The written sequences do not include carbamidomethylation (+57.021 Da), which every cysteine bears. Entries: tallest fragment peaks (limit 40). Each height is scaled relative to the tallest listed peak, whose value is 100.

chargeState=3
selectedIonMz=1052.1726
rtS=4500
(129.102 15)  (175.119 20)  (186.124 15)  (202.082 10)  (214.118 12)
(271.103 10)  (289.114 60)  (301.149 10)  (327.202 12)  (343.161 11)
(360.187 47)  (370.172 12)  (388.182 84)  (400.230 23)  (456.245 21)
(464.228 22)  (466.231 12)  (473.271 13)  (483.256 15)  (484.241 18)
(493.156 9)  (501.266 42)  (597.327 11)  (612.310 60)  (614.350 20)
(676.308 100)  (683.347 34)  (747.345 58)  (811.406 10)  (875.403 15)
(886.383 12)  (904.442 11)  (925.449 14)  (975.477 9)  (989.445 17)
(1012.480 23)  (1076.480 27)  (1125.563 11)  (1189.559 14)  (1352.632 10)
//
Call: SSNVLLFDDDVAKIADFDLSNQAPDM[+15.9949]AAR
Reliability: good, 90%
Modified residues: oxidation on M26; Chemical formula: C135H212N36O49S; Theoretical neutral mass: 3153.4925 Da; Precursor error: +1.1 ppm; Cleavages seen: 13 of 28; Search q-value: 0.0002; From protein: Receptor-like cytoplasmic kinase 1 (CARK1, Q9LUT0); Location: 202-230; Measured neutral mass: 3153.496 Da; Residues the ladder does not order: S1-N3, F7-V11, A12-D18, P24-D25, M26-A28
What each peak is: 676.308 is y6, 388.182 is b4, 289.114 is b3, 612.310 is y6-CH4SO, 747.345 is y7, 360.187 is a4, 501.266 is b5, 683.347 is y7-CH4SO, 1076.480 is y10, 400.230 is y4-CH4SO, 1012.480 is y10-CH4SO, 464.228 is y4, 614.350 is b6, 175.119 is y1, 484.241 is b5-NH3, 989.445 is y9, 875.403 is y8, 186.124 is int(NV-CO), 483.256 is b5-H2O, 925.449 is y9-CH4SO, 1189.559 is y11, 473.271 is a5, 370.172 is b4-H2O, 214.118 is int(NV), 327.202 is int(NVL), 597.327 is b6-NH3, 1125.563 is y11-CH4SO, 271.103 is b3-H2O, 811.406 is y8-CH4SO, 301.149 is int(SNV), 202.082 is int(SN), 493.156 is int(FDDD), 975.477 is y18++

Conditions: enzyme=trypsin. Acquisition: HCD on Q Exactive HF.